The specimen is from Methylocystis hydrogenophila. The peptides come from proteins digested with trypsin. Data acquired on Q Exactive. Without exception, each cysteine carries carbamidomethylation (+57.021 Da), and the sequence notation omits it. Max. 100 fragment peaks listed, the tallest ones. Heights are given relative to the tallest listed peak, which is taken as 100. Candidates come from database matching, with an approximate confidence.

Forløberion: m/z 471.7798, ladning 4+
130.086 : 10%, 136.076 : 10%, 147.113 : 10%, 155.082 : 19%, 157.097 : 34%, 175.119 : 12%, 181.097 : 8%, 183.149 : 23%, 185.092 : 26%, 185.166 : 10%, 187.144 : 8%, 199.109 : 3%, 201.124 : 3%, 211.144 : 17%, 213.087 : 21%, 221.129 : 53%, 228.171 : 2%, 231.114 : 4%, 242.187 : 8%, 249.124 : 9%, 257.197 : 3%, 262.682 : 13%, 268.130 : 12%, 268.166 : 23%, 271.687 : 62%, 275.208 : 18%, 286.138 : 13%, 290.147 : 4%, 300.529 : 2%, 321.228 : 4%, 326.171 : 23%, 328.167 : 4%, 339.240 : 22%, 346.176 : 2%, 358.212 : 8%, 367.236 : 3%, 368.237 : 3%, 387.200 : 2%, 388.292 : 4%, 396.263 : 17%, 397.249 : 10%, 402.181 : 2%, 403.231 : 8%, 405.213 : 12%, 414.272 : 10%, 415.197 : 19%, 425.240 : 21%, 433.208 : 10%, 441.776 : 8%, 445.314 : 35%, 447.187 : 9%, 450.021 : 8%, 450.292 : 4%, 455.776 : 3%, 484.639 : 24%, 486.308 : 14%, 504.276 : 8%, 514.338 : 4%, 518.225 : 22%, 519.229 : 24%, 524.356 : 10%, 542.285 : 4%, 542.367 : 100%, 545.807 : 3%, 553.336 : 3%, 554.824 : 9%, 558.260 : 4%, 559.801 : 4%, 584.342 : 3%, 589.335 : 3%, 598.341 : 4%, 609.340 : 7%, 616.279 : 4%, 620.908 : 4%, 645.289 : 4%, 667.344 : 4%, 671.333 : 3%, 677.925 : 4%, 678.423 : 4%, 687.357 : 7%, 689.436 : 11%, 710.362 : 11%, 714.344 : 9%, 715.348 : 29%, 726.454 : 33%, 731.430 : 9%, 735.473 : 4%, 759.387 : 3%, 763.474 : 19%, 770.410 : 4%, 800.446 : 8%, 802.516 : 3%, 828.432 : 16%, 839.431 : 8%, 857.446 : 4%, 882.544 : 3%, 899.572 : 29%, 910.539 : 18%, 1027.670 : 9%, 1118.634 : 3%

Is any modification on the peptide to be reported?
No, none.

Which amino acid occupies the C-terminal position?
Lysine, symbol K.

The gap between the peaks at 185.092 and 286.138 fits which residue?
Measured gap 101.046 versus residue mass 101.048: a match to threonine (T).

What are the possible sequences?
SPTFPDLVKPLFPGLKK, 99%

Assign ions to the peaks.
147.113: y1+ | 275.208: y2+ | 388.292: y3+ | 445.314: y4+ | 542.367: y5+ | 271.687: y5++ | 689.436: y6+ | 802.516: y7+ | 899.572: y8+ | 450.292: y8++ | 300.529: y8+++ | 1027.670: y9+ | 514.338: y9++ | 677.925: y12++ | 726.454: y13++ | 484.639: y13+++ | 450.021: y16++++ | 185.092: b2+ | 286.138: b3+ | 433.208: b4+ | 645.289: b6+ | 857.446: b8+ | 598.341: b11++ | 130.086: y1-NH3+ | 257.197: y2-H2O+ | 882.544: y8-NH3+ | 441.776: y8-NH3++ | 268.130: b3-H2O+ | 415.197: b4-H2O+ | 839.431: b8-H2O+ | 589.335: b11-H2O++ | 157.097: a2+ | 405.213: a4+ | 155.082: int(PG) | 181.097: int(PT-H2O) | 183.149: int(PL-CO) | 199.109: int(PT) | 211.144: int(PL) | 213.087: int(PD) | 221.129: int(TF-CO) | 228.171: int(VK) | 231.114: int(TF-H2O) | 242.187: int(LK) | 249.124: int(TF) | 268.166: int(PGL) | 326.171: int(PDL) | 328.167: int(PTF-H2O) | 339.240: int(KPL) | 346.176: int(PTF) | 358.212: int(PLF) | 396.263: int(PGLK) | 425.240: int(PDLV) | 486.308: int(KPLF) | 553.336: int(PDLVK) | 558.260: int(PTFPD) | 678.423: y12++ M+1